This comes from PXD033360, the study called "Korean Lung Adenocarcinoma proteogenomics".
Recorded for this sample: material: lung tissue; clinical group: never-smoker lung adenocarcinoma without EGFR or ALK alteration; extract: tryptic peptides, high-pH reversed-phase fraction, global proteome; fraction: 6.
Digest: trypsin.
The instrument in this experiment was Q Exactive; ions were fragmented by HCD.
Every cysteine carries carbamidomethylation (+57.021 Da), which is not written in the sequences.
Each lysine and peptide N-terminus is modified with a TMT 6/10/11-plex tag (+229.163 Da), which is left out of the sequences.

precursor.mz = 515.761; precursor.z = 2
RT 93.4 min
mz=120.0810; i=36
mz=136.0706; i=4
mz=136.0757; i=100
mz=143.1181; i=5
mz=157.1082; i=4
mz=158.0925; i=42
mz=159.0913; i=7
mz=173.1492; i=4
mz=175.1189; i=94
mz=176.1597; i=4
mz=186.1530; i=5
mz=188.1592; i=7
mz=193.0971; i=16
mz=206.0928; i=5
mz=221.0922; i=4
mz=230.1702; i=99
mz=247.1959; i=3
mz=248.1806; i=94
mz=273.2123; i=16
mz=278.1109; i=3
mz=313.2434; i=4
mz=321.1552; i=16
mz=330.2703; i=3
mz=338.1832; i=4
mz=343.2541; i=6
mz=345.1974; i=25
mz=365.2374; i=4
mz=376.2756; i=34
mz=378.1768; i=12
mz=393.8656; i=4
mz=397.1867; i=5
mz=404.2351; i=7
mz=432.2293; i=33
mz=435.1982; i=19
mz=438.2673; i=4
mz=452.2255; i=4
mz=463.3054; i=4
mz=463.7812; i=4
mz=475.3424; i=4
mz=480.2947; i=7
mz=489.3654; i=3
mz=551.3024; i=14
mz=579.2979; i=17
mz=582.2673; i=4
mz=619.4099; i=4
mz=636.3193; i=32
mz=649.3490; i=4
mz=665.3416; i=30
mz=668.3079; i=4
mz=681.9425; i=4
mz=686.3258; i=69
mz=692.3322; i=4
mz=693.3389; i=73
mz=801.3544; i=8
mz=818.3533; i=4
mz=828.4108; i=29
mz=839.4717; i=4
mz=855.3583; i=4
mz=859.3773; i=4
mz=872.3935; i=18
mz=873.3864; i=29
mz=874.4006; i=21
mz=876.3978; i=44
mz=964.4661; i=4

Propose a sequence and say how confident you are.
DSFGGYR
Confidence: 99%

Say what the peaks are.
120.08 imm F, 136.08 imm Y, 157.11 y1-H2O, 158.09 y1-NH3, 175.12 y1, 193.10 int(GY-CO), 221.09 int(GY), 230.17 whole tag, 321.16 y2-NH3, 338.18 y2, 345.20 b1, 378.18 y3-NH3, 404.24 a2, 432.23 b2, 435.20 y4-NH3, 452.23 y4, 551.30 a3, 579.30 b3, 582.27 y5-NH3, 636.32 b4, 665.34 a5, 686.33 y6, 693.34 b5